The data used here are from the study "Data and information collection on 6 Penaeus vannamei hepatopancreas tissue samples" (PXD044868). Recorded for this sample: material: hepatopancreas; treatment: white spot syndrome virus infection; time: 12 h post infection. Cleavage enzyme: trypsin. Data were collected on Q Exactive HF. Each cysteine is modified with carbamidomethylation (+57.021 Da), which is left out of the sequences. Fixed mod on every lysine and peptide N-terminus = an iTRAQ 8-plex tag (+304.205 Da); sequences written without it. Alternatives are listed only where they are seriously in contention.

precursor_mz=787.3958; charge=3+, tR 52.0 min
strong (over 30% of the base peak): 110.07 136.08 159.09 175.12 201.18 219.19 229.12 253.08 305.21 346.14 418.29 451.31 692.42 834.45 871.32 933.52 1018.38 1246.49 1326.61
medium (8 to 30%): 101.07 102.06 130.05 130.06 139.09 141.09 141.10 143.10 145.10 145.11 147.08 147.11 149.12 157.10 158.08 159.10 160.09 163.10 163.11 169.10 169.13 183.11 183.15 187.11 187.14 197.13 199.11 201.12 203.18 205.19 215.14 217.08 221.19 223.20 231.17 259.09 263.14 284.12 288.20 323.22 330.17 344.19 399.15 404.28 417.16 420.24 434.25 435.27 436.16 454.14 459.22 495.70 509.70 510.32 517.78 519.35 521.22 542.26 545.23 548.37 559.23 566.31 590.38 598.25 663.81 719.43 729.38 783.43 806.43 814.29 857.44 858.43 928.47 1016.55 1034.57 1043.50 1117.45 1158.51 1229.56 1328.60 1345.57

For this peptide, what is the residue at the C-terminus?
Arginine (R)

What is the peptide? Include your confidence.
ITAEDVTPADDAQYMFLR [0.99]

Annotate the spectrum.
101.07	immonium Q
102.06	immonium E
136.08	immonium Y
175.12	y1
284.12	internal PAD
288.20	y2
399.15	internal PADD
417.16	internal TAED
418.29	b1
435.27	y3
519.35	b2
566.31	y4
590.38	b3
598.25	internal PADDAQ
663.81	y11(2+)
719.43	b4
729.38	y5
834.45	b5
857.44	y6
928.47	y7
933.52	b6
1016.55	b7-H2O
1034.57	b7
1043.50	y8
1158.51	y9
1229.56	y10
1326.61	y11

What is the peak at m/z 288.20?
Peak at m/z 288.20, assigned y2: the last 2 residues (LR), charge 1+.

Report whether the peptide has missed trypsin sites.
None present.